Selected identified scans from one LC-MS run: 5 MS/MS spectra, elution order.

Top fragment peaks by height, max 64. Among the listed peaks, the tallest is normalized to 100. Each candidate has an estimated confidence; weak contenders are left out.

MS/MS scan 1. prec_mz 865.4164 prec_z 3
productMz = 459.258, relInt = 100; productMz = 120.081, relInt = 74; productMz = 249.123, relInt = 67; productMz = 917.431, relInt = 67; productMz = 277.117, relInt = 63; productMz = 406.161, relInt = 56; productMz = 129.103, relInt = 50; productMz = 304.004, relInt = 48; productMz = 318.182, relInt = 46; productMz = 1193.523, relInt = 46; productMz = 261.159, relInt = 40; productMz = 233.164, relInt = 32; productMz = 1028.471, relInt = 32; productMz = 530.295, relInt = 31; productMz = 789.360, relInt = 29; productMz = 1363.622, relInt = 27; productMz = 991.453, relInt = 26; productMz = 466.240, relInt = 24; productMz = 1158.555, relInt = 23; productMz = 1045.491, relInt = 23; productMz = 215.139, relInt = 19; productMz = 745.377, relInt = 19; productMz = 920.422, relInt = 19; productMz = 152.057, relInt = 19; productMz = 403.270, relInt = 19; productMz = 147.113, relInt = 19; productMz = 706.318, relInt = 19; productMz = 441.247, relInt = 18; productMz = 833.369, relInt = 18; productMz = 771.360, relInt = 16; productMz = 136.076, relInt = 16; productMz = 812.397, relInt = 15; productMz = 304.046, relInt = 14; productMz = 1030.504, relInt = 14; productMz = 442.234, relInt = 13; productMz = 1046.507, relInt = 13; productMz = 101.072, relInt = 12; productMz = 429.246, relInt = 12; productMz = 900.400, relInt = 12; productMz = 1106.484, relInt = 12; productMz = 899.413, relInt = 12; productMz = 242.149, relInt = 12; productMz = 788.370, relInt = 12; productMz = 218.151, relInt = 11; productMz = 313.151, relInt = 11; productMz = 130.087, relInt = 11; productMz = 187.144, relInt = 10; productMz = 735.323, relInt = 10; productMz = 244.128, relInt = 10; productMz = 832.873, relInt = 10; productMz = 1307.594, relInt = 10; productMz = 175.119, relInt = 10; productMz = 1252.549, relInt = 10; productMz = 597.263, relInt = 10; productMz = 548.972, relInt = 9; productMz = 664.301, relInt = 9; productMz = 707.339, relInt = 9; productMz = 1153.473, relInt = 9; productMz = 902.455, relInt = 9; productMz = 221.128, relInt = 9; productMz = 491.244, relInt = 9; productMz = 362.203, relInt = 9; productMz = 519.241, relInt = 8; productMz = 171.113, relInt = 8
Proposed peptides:
- FEEIESTKDDLQIQGN[Deamidated]SQAPTNK selected as M+1 | fairly high
Formula: C109H173N29O44; Explained intensity: 56%; Source protein: Outer membrane efflux protein (tolC, A0AAI8MLS8)
What each peak is:
101.072	Imm-Q
120.081	Imm-F
129.103	y1-H2O+
130.087	y1-NH3+
147.113	y1+
221.128	y4-H2O++
242.149	int(LQ)
244.128	y2-NH3+
249.123	a2+
261.159	y2+
277.117	b2+
313.151	int(PTN)
362.203	y3+
406.161	b3+
441.247	y4-H2O+
442.234	y4-NH3+
459.258	y4+
519.241	b4+
530.295	y5+
735.323	b6+
745.377	y7+
899.413	y9-H2O+
900.400	y9-NH3+
917.431	y9+
1028.471	y10-NH3+
1045.491	y10+
1158.555	y11+
1307.594	b11+

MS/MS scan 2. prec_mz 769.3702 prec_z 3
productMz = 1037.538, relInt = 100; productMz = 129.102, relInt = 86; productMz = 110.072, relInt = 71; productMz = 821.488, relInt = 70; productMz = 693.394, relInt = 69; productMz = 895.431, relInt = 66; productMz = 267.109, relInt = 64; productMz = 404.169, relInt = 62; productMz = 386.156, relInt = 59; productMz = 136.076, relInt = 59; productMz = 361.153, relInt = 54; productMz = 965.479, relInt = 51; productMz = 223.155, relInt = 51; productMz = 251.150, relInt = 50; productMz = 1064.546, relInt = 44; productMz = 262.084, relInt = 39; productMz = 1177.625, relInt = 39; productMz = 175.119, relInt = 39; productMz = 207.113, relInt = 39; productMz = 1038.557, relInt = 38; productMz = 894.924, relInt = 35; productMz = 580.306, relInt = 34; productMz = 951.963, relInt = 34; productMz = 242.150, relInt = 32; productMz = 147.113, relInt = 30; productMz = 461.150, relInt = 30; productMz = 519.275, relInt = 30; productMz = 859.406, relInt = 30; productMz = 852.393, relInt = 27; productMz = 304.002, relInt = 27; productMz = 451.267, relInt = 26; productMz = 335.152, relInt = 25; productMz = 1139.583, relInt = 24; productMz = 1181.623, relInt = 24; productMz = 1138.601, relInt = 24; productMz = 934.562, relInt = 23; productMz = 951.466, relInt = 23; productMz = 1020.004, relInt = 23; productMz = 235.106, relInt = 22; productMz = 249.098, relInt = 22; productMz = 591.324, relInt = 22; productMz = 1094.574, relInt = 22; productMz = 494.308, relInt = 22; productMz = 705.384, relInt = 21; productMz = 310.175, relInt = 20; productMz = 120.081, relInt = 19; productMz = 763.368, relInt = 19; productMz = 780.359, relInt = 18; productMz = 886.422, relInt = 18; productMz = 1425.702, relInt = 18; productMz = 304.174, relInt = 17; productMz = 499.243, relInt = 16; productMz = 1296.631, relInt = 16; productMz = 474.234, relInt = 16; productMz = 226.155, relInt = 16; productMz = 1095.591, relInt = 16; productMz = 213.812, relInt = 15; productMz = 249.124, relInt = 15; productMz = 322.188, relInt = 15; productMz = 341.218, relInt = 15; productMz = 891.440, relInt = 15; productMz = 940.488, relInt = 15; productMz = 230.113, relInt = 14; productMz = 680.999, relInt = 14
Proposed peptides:
- EHHIAYEEDSC[Carbamidomethyl]IKLEYLR selected as M+1 | high
Formula: C101H153N27O33S; Explained intensity: 49%; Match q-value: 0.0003; Source protein: CoA binding domain protein (HCBAA847_0463, A0AAI8QGG0)
What each peak is:
110.072	Imm-H
136.076	Imm-Y
175.119	y1+
249.098	b2-H2O+
267.109	b2+
322.188	int(HIA)
361.153	int(SC[Carbamidomethyl]I)
386.156	b3-H2O+
404.169	b3+
451.267	y3+
461.150	int(EEDS)
499.243	b4-H2O+
580.306	y4+
591.324	y9++
693.394	y5+
763.368	precursor-NH3+++
821.488	y6+
859.406	y13++
886.422	y14-NH3++
894.924	y14++
895.431	y14++ isotope
934.562	y7+
951.466	y15++
951.963	y15++ isotope
1020.004	y16++
1181.623	y9+
1425.702	y11+

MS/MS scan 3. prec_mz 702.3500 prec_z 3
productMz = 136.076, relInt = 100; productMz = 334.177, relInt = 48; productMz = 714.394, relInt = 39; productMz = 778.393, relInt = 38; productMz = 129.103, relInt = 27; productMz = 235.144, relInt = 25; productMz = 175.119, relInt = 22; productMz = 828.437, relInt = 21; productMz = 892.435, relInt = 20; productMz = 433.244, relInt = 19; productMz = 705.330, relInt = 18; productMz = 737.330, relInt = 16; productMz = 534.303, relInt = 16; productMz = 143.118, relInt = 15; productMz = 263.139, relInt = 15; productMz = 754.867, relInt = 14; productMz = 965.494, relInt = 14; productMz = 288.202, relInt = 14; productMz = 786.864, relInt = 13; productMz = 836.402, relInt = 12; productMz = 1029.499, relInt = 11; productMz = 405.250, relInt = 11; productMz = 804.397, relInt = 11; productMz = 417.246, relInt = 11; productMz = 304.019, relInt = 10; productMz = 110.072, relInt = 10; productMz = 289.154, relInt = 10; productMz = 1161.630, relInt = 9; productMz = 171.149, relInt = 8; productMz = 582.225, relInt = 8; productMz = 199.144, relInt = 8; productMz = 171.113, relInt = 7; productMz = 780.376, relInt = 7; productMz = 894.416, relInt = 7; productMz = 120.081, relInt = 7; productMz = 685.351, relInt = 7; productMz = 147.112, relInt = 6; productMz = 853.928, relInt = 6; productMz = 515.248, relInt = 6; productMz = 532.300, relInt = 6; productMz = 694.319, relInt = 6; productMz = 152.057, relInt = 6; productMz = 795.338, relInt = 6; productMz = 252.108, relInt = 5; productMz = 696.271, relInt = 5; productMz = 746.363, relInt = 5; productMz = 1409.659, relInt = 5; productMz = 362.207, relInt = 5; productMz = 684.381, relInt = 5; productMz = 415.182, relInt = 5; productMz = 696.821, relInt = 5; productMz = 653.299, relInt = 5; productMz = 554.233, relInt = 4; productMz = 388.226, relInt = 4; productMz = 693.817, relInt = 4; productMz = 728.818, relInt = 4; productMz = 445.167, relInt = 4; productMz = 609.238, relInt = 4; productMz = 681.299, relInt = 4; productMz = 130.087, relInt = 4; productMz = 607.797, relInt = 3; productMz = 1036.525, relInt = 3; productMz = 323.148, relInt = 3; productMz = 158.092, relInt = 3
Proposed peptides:
- GLYVVVSGDNAHNPM[Oxidation]PYVR selected as M+1 | high
Formula: C93H142N26O28S; Explained intensity: 74%; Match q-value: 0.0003; Source protein: Membrane protein insertase YidC (yidC, A0AAI8MNE4)
What each peak is:
110.072	Imm-H
136.076	Imm-Y
143.118	a2+
158.092	y1-NH3+
171.113	b2+
171.149	int(VV-CO)
175.119	y1+
199.144	int(VV)
235.144	int(YV-CO)
252.108	int(HN)
263.139	int(YV)
323.148	int(NAH)
334.177	b3+
362.207	int(YVV)
405.250	a4+
433.244	b4+
515.248	y8++
534.303	y4+
607.797	y10++
693.817	y12++
694.319	y12++ isotope
705.330	y13-CH4SO++
714.394	y6-CH4SO+
728.818	y13-NH3++
737.330	y13++
754.867	y14-CH4SO++
778.393	y6+
786.864	y14++
804.397	y15-CH4SO++
828.437	y7-CH4SO+
836.402	y15++
892.435	y7+
965.494	y8-CH4SO+
1029.499	y8+
1409.659	y13-CH4SO+

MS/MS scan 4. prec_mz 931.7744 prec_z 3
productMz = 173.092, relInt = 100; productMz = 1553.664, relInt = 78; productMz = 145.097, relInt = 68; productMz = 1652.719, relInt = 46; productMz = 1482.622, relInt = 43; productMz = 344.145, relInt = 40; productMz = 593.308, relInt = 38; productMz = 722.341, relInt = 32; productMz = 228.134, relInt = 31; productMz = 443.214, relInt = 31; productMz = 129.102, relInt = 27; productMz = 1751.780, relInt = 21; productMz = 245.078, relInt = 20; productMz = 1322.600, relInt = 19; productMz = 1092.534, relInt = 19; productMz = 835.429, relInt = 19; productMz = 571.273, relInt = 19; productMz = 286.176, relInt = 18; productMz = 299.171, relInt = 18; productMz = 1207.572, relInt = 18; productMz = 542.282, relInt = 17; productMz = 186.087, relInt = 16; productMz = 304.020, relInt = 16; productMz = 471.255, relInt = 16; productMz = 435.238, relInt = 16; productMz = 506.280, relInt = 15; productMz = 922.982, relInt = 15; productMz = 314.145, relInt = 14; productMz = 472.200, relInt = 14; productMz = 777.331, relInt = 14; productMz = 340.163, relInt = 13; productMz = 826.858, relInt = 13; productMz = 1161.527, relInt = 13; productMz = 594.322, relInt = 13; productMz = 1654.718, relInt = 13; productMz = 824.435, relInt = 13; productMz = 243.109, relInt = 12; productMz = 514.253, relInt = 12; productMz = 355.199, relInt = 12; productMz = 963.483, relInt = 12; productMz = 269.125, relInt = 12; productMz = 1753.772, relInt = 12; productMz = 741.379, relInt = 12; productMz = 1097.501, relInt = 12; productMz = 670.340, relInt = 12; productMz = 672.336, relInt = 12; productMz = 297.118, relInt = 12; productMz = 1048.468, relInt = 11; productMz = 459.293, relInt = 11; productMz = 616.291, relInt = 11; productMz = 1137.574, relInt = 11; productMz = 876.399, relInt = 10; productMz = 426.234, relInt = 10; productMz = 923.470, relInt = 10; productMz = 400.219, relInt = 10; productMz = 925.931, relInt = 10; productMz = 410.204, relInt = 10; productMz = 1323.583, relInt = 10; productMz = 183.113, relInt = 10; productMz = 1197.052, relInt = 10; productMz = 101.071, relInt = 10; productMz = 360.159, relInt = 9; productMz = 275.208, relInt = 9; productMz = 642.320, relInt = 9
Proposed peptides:
- TALNAGAVDEVVVAC[Carbamidomethyl]DDEQIESAC[Carbamidomethyl]KK selected as M+1 | high
Formula: C114H190N32O45S2; Explained intensity: 73%; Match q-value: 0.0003; Source protein: 3-deoxy-D-manno-octulosonate cytidylyltransferase (kdsB, A0AAI8QH08)
What each peak is:
101.071	Imm-Q
129.102	y1-H2O+
145.097	a2+
173.092	b2+
186.087	int(NA)
228.134	int(LN)
243.109	int(NAG)
245.078	int(DE)
275.208	y2+
286.176	b3+
299.171	int(ALN)
314.145	int(NAGA)
344.145	int(VDE)
400.219	b4+
435.238	y3+
443.214	int(VDEV)
471.255	b5+
506.280	y4+
593.308	y5+
722.341	y6+
777.331	y13++
826.858	y14++
835.429	y7+
876.399	y15++
925.931	y16++
963.483	y8+
1092.534	y9+
1097.501	y19++
1161.527	y21++
1197.052	y22++
1207.572	y10+
1322.600	y11+
1323.583	b25++
1482.622	y12+
1553.664	y13+
1652.719	y14+
1751.780	y15+

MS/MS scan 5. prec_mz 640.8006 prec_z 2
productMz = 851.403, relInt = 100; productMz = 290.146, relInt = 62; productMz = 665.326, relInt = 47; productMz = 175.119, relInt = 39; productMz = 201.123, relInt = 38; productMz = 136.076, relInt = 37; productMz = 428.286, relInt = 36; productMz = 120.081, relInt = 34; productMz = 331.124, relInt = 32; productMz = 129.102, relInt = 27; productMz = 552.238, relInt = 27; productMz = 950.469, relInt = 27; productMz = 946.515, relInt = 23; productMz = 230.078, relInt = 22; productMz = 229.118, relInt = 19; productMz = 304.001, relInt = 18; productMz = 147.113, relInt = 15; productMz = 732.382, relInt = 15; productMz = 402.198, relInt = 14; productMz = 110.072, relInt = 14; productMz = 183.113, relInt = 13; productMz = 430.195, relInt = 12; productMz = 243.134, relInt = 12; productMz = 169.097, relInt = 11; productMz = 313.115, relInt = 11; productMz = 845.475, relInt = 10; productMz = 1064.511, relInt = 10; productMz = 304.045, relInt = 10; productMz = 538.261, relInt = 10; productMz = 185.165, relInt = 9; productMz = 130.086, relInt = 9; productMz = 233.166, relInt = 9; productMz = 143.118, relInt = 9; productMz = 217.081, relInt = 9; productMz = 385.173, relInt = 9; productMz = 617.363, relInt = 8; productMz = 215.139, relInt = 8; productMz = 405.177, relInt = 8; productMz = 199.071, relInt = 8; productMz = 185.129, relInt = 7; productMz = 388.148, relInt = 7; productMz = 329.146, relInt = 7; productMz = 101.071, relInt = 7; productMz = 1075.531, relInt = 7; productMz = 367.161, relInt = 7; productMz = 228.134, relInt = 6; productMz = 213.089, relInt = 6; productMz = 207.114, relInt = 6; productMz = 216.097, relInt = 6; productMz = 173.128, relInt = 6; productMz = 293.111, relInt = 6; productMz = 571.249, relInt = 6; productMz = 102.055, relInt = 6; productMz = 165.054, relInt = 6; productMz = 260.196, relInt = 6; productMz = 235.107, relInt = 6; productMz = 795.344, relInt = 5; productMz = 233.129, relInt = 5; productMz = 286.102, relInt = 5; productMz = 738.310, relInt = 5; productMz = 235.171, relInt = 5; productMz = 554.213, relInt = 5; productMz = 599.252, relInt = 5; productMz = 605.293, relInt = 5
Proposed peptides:
- TN[Deamidated]NVWLFDDR | high
Formula: C57H81N15O19; Explained intensity: 49%; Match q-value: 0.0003
What each peak is:
120.081	Imm-F
175.119	y1+
199.071	b2-H2O+
217.081	b2+
230.078	int(N[Deamidated]N)
290.146	y2+
313.115	b3-H2O+
329.146	int(N[Deamidated]NV)
331.124	b3+
388.148	y3-NH3+
402.198	a4+
405.177	y3+
430.195	b4+
552.238	y4+
599.252	b5-NH3+
665.326	y5+
851.403	y6+
950.469	y7+
1064.511	y8+

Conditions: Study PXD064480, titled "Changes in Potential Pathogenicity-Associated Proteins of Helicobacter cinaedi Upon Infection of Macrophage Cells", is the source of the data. Sample origin: Helicobacter cinaedi CCUG 18818 = ATCC BAA-847. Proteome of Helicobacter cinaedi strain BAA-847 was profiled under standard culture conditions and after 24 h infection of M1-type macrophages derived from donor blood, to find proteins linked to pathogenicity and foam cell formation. Sample details: strain: ATCC BAA-847. The proteins were cleaved with trypsin. These spectra were measured on Q Exactive HF.